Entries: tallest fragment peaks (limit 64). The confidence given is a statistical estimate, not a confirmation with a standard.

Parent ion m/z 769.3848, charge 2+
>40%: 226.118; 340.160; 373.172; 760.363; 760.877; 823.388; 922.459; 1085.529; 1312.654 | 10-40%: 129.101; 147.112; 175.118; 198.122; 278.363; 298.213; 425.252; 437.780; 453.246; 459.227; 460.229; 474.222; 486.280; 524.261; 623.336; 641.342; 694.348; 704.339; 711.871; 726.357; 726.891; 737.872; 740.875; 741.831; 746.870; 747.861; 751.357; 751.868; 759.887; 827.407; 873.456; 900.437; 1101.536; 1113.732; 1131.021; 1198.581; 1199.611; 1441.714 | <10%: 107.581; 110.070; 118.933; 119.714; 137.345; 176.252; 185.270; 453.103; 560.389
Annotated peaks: {"175.118": "y1", "198.122": "a2", "226.118": "b2", "340.160": "b3", "425.252": "a4", "453.246": "b4", "694.348": "y5", "760.877": "precursor-NH3(2+)", "823.388": "y6", "922.459": "y7", "1085.529": "y8", "1312.654": "y10"}
Likeliest peptide: PQNIYVEYENLR (very strong)
PTMs: none | Calculated monoisotopic mass: 1536.7573 Da | Error: -1.4 ppm | Backbone bonds with an ion: 7 of 11 | Measured neutral mass: 1536.755 Da

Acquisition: Experimental condition: run type: standard. The spectra were recorded with HCD fragmentation. Origin: chemical peptide synthesis.